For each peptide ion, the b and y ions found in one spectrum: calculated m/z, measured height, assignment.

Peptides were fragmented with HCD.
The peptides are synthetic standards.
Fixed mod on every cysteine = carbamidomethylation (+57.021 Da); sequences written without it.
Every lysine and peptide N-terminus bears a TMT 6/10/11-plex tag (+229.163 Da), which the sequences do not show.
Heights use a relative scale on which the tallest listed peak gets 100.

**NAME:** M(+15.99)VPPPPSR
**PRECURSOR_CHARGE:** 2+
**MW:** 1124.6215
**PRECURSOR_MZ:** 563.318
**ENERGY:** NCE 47
175.119, 62 y1
262.151, 3 y2
277.158, 6 y5++
325.685, 3 y6++
359.204, 11 y3
377.206, 44 b1
456.257, 33 y4
476.274, 60 b2
553.309, 41 y5
573.327, 3 b3
650.362, 100 y6
749.430, 19 y7
$$$$

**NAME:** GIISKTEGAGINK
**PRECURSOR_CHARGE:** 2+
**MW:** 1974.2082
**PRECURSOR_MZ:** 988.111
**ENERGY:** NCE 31
287.192, 12 b1
376.276, 50 y1
400.276, 36 b2
490.319, 42 y2
513.360, 47 b3
600.392, 14 b4
603.403, 9 y3
660.424, 33 y4
686.914, 11 b10++
688.419, 10 y9++
731.461, 15 y5
731.935, 24 y10++
743.456, 9 b11++
788.483, 100 y6
800.477, 17 b12++
917.525, 22 y7
957.650, 25 b5
1018.573, 42 y8
1058.697, 17 b6
1187.740, 61 b7
1244.761, 13 b8
1315.799, 19 b9
1372.820, 14 b10
1375.831, 12 y9
1462.863, 35 y10
1485.904, 17 b11
1575.947, 18 y11
1599.947, 12 b12
$$$$

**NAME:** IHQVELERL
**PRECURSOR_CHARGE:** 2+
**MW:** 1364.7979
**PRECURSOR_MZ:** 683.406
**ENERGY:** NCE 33
288.203, 38 y2
343.254, 100 b1
354.224, 9 b4++
417.246, 8 y3
418.745, 40 b5++
475.287, 19 b6++
480.313, 32 b2
512.283, 30 y8++
530.330, 39 y4
539.808, 20 b7++
608.372, 31 b3
617.859, 55 b8++
659.372, 13 y5
707.440, 24 b4
758.441, 21 y6
836.483, 34 b5
886.499, 36 y7
949.567, 12 b6
1023.558, 94 y8
1078.609, 23 b7
$$$$

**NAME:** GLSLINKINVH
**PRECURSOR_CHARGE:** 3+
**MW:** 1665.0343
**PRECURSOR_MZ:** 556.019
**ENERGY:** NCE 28
156.077, 42 y1
255.145, 10 y2
369.188, 6 y3
592.892, 32 b7++
600.392, 19 b4
649.434, 32 b8++
706.456, 97 b9++
713.476, 6 b5
755.990, 100 b10++
$$$$

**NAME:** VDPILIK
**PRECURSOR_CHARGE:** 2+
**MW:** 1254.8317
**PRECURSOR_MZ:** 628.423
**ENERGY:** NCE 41
329.239, 22 b1
376.276, 41 y1
444.266, 100 b2
489.360, 26 y2
541.318, 9 b3
602.444, 25 y3
654.402, 17 b4
715.528, 4 y4
767.486, 17 b5
812.581, 44 y5
880.570, 5 b6
927.608, 7 y6
$$$$

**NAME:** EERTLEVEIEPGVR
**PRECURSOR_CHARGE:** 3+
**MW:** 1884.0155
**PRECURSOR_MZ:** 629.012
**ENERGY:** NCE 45
175.119, 75 y1
214.634, 2 y4++
274.187, 4 y2
322.682, 13 b3++
331.209, 12 y3
359.213, 26 b1
373.206, 4 b4++
428.262, 100 y4
429.748, 4 b5++
488.255, 12 b2
494.269, 26 b6++
543.803, 8 b7++
557.304, 6 y5
608.325, 28 b8++
644.357, 1 b3
664.867, 4 b9++
670.388, 9 y6
699.391, 1 y12++
729.388, 12 b10++
763.912, 1 y13++
799.431, 6 y7
898.499, 5 y8
987.531, 3 b6
1027.542, 3 y9
1215.642, 3 b8
1241.674, 1 y11
$$$$

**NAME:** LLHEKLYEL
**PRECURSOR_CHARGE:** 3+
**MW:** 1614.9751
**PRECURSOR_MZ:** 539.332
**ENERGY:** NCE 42
132.102, 9 y1
297.202, 87 b3++
343.254, 53 b1
361.724, 73 b4++
456.338, 100 b2
540.352, 31 b5++
593.397, 19 b3
596.895, 8 b6++
678.426, 1 b7++
722.440, 5 b4
894.550, 3 y5
1023.592, 1 y6
$$$$

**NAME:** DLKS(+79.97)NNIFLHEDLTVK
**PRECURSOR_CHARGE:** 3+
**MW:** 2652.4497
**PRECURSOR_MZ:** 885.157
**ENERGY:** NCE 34
345.197, 35 b1
376.276, 100 y1
408.273, 10 b3++
458.281, 12 b2
475.344, 50 y2
535.806, 90 y7++
576.392, 61 y3
592.348, 18 y8++
605.815, 11 b6++
662.357, 22 b7++
665.882, 21 y9++
689.476, 55 y4
735.892, 35 b8++
792.434, 35 b9++
804.503, 74 y5
815.539, 10 b3
860.963, 11 b10++
925.484, 13 b11++
933.545, 77 y6
982.998, 10 b12++
1070.604, 43 y7
1183.688, 20 y8
1330.757, 14 y9
$$$$